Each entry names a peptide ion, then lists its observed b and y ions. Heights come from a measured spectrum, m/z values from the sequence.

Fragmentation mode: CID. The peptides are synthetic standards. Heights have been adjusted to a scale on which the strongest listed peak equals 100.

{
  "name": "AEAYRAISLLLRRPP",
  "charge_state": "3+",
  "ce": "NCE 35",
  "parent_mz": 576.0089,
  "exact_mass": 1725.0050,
  "ms2": [[185.12, 4, "y3++"], [201.09, 30, "b2"], [213.12, 35, "y2"], [263.17, 2, "y4++"], [272.12, 10, "b3"], [296.15, 9, "b5++"], [319.71, 8, "y5++"], [331.67, 5, "b6++"], [369.22, 27, "y3"], [376.25, 9, "y6++"], [388.21, 3, "b7++"], [431.72, 8, "b8++"], [432.79, 14, "y7++"], [435.19, 5, "b4"], [476.31, 23, "y8++"], [488.27, 13, "b9++"], [525.33, 13, "y4"], [532.85, 24, "y9++"], [544.81, 27, "b10++"], [568.37, 77, "y10++"], [591.29, 13, "b5"], [601.35, 5, "b11++"], [638.41, 94, "y5"], [646.42, 7, "y11++"], [662.33, 27, "b6"], [679.40, 20, "b12++"], [727.95, 13, "y12++"], [751.49, 4, "y6"], [757.45, 100, "b13++"], [763.47, 14, "y13++"], [775.41, 29, "b7"], [805.98, 30, "b14++"], [862.44, 34, "b8"], [864.58, 6, "y7"], [951.61, 2, "y8"], [975.53, 45, "b9"], [1064.69, 1, "y9"], [1088.61, 16, "b10"], [1135.73, 1, "y10"], [1201.69, 2, "b11"], [1357.80, 1, "b12"]]
}

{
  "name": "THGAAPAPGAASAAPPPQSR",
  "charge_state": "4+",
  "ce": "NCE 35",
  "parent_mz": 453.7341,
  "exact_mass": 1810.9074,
  "ms2": [[175.12, 1, "y1"], [184.09, 1, "b4++"], [239.11, 1, "b2"], [244.13, 1, "y4++"], [262.15, 1, "y2"], [268.13, 8, "b6++"], [292.66, 2, "y5++"], [296.14, 1, "b3"], [303.65, 10, "b7++"], [341.19, 100, "y6++"], [352.18, 3, "b8++"], [367.17, 1, "b4"], [376.71, 5, "y7++"], [380.69, 4, "b9++"], [390.21, 5, "y3"], [412.22, 5, "y8++"], [416.21, 3, "b10++"], [438.21, 9, "b5"], [487.26, 11, "y4"], [491.26, 3, "y10++"], [495.24, 1, "b12++"], [530.76, 8, "b13++"], [535.26, 4, "b6"], [555.29, 8, "y12++"], [566.28, 76, "b14++"], [570.96, 4, "y19+++"], [584.32, 17, "y5"], [603.81, 21, "y13++"], [606.30, 39, "b7"], [614.81, 17, "b15++"], [639.33, 1, "y14++"], [663.33, 1, "b16++"], [681.37, 12, "y6"], [703.35, 1, "b8"], [752.40, 1, "y7"], [760.37, 1, "b9"], [819.41, 1, "b19++"], [831.41, 1, "b10"], [1109.57, 1, "y12"]]
}

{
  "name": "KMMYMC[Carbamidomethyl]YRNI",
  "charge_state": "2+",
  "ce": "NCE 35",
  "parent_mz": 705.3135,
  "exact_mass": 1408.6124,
  "ms2": [[246.14, 4, "y2"], [260.14, 3, "b2"], [343.15, 4, "b5++"], [363.17, 1, "y5++"], [391.18, 18, "b3"], [402.25, 18, "y3"], [423.16, 2, "b6++"], [510.23, 13, "y7++"], [554.25, 32, "b4"], [565.31, 26, "y4"], [582.74, 25, "b8++"], [639.77, 51, "b9++"], [641.27, 35, "y9++"], [685.29, 26, "b5"], [725.34, 41, "y5"], [845.32, 10, "b6"], [856.38, 76, "y6"], [1008.38, 5, "b7"], [1019.44, 94, "y7"], [1150.48, 98, "y8"], [1164.48, 5, "b8"], [1281.52, 100, "y9"]]
}

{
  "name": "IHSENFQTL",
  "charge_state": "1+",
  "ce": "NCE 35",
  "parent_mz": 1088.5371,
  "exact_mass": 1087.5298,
  "ms2": [[338.18, 2, "b3"], [361.21, 1, "y3"], [467.22, 6, "b4"], [508.28, 1, "y4"], [581.27, 17, "b5"], [622.32, 2, "y5"], [728.34, 61, "b6"], [751.36, 3, "y6"], [838.39, 34, "y7"], [856.39, 100, "b7"], [957.44, 76, "b8"], [975.45, 20, "y8"]]
}

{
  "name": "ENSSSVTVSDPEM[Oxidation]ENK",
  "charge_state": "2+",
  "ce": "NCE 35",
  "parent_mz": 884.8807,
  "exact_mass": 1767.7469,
  "ms2": [[261.16, 1, "y2"], [331.12, 1, "b3"], [390.20, 1, "y3"], [418.16, 1, "b4"], [483.20, 1, "y8++"], [505.19, 1, "b5"], [537.23, 3, "y4"], [583.26, 1, "y10++"], [604.26, 5, "b6"], [632.79, 1, "y11++"], [666.28, 2, "y5"], [705.30, 3, "b7"], [719.82, 1, "y13++"], [763.33, 56, "y6"], [763.34, 56, "y14++"], [804.37, 10, "b8"], [820.36, 3, "y15++"], [878.36, 3, "y7"], [891.41, 1, "b9"], [965.39, 100, "y8"], [1006.43, 13, "b10"], [1064.46, 25, "y9"], [1103.49, 1, "b11"], [1165.50, 61, "y10"], [1232.53, 1, "b12"], [1264.57, 9, "y11"], [1351.60, 5, "y12"], [1379.56, 1, "b13"], [1438.64, 3, "y13"], [1508.61, 2, "b14"], [1525.67, 1, "y14"], [1622.65, 2, "b15"], [1639.71, 1, "y15"]]
}

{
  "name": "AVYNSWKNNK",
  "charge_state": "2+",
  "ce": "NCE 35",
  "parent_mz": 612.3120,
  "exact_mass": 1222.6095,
  "ms2": [[261.16, 5, "y2"], [334.18, 3, "b3"], [345.19, 1, "y5++"], [375.20, 13, "y3"], [388.71, 1, "y6++"], [425.22, 1, "b7++"], [445.73, 9, "y7++"], [448.22, 2, "b4"], [503.29, 9, "y4"], [527.26, 100, "y8++"], [535.25, 5, "b5"], [539.26, 1, "b9++"], [576.79, 12, "y9++"], [689.37, 14, "y5"], [721.33, 2, "b6"], [776.40, 21, "y6"], [849.43, 2, "b7"], [890.45, 18, "y7"], [963.47, 5, "b8"], [1053.51, 18, "y8"], [1077.51, 6, "b9"]]
}

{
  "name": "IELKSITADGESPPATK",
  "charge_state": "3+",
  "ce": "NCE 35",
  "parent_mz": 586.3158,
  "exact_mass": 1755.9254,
  "ms2": [[208.63, 1, "y4++"], [243.13, 18, "b2"], [248.16, 3, "y2"], [257.16, 5, "y5++"], [286.18, 1, "b5++"], [300.67, 9, "y6++"], [319.20, 2, "y3"], [356.22, 8, "b3"], [365.19, 1, "y7++"], [393.24, 2, "b7++"], [393.70, 3, "y8++"], [416.25, 9, "y4"], [428.76, 6, "b8++"], [451.22, 7, "y9++"], [484.31, 3, "b4"], [486.27, 26, "b9++"], [486.74, 18, "y10++"], [513.30, 75, "y5"], [514.78, 31, "b10++"], [537.26, 8, "y11++"], [571.34, 5, "b5"], [579.31, 15, "b11++"], [600.34, 100, "y6"], [622.82, 46, "b12++"], [637.32, 1, "y13++"], [671.35, 2, "b13++"], [684.43, 12, "b6"], [701.36, 4, "y14++"], [719.87, 2, "b14++"], [729.38, 21, "y7"], [755.39, 4, "b15++"], [757.91, 51, "y15++"], [785.48, 13, "b7"], [786.40, 28, "y8"], [805.92, 8, "b16++"], [822.43, 8, "y16++"], [856.51, 17, "b8"], [901.43, 8, "y9"], [971.54, 12, "b9"], [972.46, 7, "y10"], [1028.56, 5, "b10"], [1073.51, 1, "y11"], [1157.60, 3, "b11"], [1244.64, 1, "b12"], [1273.63, 1, "y13"]]
}

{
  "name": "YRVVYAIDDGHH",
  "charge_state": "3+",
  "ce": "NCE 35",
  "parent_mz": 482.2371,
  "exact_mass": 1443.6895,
  "ms2": [[147.07, 1, "y2++"], [156.08, 2, "y1"], [175.58, 1, "y3++"], [210.12, 1, "b3++"], [233.10, 3, "y4++"], [259.66, 1, "b4++"], [290.61, 10, "y5++"], [293.14, 1, "y2"], [320.17, 1, "b2"], [341.19, 2, "b5++"], [347.15, 26, "y6++"], [350.16, 7, "y3"], [376.71, 24, "b6++"], [382.67, 9, "y7++"], [419.24, 16, "b3"], [433.25, 10, "b7++"], [464.20, 4, "y8++"], [465.18, 21, "y4"], [490.76, 3, "b8++"], [513.74, 1, "y9++"], [518.31, 12, "b4"], [548.28, 1, "b9++"], [563.27, 4, "y10++"], [576.79, 1, "b10++"], [580.21, 100, "y5"], [641.32, 1, "y11++"], [645.32, 6, "b11++"], [681.37, 16, "b5"], [693.30, 21, "y6"], [752.41, 70, "b6"], [764.33, 6, "y7"], [865.49, 6, "b7"], [927.40, 1, "y8"], [980.52, 1, "b8"], [1095.55, 1, "b9"], [1152.57, 1, "b10"]]
}

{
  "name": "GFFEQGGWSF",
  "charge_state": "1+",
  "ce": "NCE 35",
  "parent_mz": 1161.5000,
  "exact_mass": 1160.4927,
  "ms2": [[352.17, 1, "b3"], [439.20, 2, "y3"], [481.21, 5, "b4"], [496.22, 2, "y4"], [553.24, 4, "y5"], [609.27, 10, "b5"], [666.29, 6, "b6"], [681.30, 13, "y6"], [723.31, 12, "b7"], [810.34, 10, "y7"], [909.39, 100, "b8"], [957.41, 16, "y8"], [996.42, 94, "b9"], [1104.48, 1, "y9"]]
}

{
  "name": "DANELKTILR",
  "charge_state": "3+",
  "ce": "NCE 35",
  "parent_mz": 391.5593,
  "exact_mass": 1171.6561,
  "ms2": [[144.61, 1, "y2++"], [175.12, 1, "y1"], [187.07, 12, "b2"], [201.15, 1, "y3++"], [251.67, 4, "y4++"], [288.20, 24, "y2"], [301.11, 2, "b3"], [315.72, 8, "y5++"], [336.17, 3, "b6++"], [372.26, 9, "y6++"], [386.70, 3, "b7++"], [401.29, 12, "y3"], [430.16, 3, "b4"], [436.78, 5, "y7++"], [493.80, 100, "y8++"], [499.78, 1, "b9++"], [502.33, 8, "y4"], [529.32, 5, "y9++"], [543.24, 3, "b5"], [630.43, 1, "y5"], [671.34, 1, "b6"], [743.51, 1, "y6"], [772.38, 2, "b7"], [885.47, 1, "b8"]]
}

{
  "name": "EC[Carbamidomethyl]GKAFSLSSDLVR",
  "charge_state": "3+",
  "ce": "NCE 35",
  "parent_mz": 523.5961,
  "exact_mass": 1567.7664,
  "ms2": [[175.12, 8, "y1"], [238.10, 1, "b4++"], [251.65, 1, "y4++"], [274.19, 11, "y2"], [290.08, 5, "b2"], [295.17, 9, "y5++"], [338.68, 28, "y6++"], [347.10, 1, "b3"], [347.15, 1, "b6++"], [387.27, 17, "y3"], [395.23, 11, "y7++"], [447.21, 10, "b8++"], [475.20, 1, "b4"], [490.73, 6, "b9++"], [502.30, 39, "y4"], [534.24, 1, "b10++"], [546.23, 4, "b5"], [547.80, 2, "y10++"], [589.33, 64, "y5"], [591.76, 5, "b11++"], [611.84, 1, "y11++"], [640.35, 33, "y12++"], [648.30, 3, "b12++"], [676.36, 100, "y6"], [693.30, 3, "b6"], [720.37, 2, "y13++"], [780.33, 1, "b7"], [789.45, 6, "y7"], [876.48, 16, "y8"], [893.42, 3, "b8"], [980.45, 1, "b9"], [1279.70, 1, "y12"]]
}

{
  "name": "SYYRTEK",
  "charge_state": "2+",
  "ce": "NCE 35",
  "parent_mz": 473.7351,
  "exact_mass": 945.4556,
  "ms2": [[147.11, 10, "y1"], [251.10, 15, "b2"], [267.16, 1, "y4++"], [276.16, 3, "y2"], [336.16, 1, "b5++"], [348.69, 16, "y5++"], [377.20, 6, "y3"], [400.68, 4, "b6++"], [414.17, 3, "b3"], [430.22, 25, "y6++"], [533.30, 13, "y4"], [570.27, 8, "b4"], [671.31, 9, "b5"], [696.37, 100, "y5"], [800.36, 71, "b6"], [859.43, 2, "y6"]]
}

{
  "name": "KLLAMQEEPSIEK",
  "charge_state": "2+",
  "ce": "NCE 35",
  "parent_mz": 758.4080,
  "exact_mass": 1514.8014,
  "ms2": [[242.19, 3, "b2"], [276.16, 10, "y2"], [355.27, 8, "b3"], [389.24, 4, "y3"], [416.21, 1, "y7++"], [426.31, 15, "b4"], [472.25, 1, "b8++"], [476.27, 4, "y4"], [480.24, 1, "y8++"], [520.78, 2, "b9++"], [545.76, 4, "y9++"], [557.35, 24, "b5"], [564.29, 1, "b10++"], [573.32, 100, "y5"], [581.28, 1, "y10++"], [620.83, 1, "b11++"], [637.82, 4, "y11++"], [685.36, 19, "b12++"], [685.41, 19, "b6"], [694.36, 8, "y12++"], [702.37, 29, "y6"], [814.45, 24, "b7"], [831.41, 37, "y7"], [943.49, 81, "b8"], [959.47, 36, "y8"], [1040.54, 3, "b9"], [1090.51, 53, "y9"], [1127.58, 10, "b10"], [1161.55, 63, "y10"], [1240.66, 31, "b11"], [1274.63, 58, "y11"], [1369.70, 22, "b12"], [1387.71, 22, "y12"]]
}

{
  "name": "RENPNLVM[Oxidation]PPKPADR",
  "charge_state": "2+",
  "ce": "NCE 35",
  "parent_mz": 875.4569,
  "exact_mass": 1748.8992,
  "ms2": [[286.15, 5, "b2"], [361.18, 1, "y3"], [400.19, 10, "b3"], [458.24, 13, "y4"], [485.74, 1, "b8++"], [497.25, 1, "b4"], [570.32, 1, "y10++"], [586.33, 3, "y5"], [611.29, 10, "b5"], [627.34, 1, "y11++"], [683.38, 2, "y6"], [724.37, 7, "b6"], [730.89, 3, "b13++"], [732.89, 3, "y13++"], [780.44, 39, "y7"], [788.40, 28, "b14++"], [797.41, 15, "y14++"], [823.44, 24, "b7"], [927.47, 4, "y8"], [970.48, 33, "b8"], [1026.54, 5, "y9"], [1139.62, 3, "y10"], [1253.67, 1, "y11"], [1292.68, 9, "b11"], [1350.72, 14, "y12"], [1389.73, 1, "b12"], [1460.77, 2, "b13"], [1464.76, 7, "y13"], [1575.79, 100, "b14"], [1593.81, 4, "y14"]]
}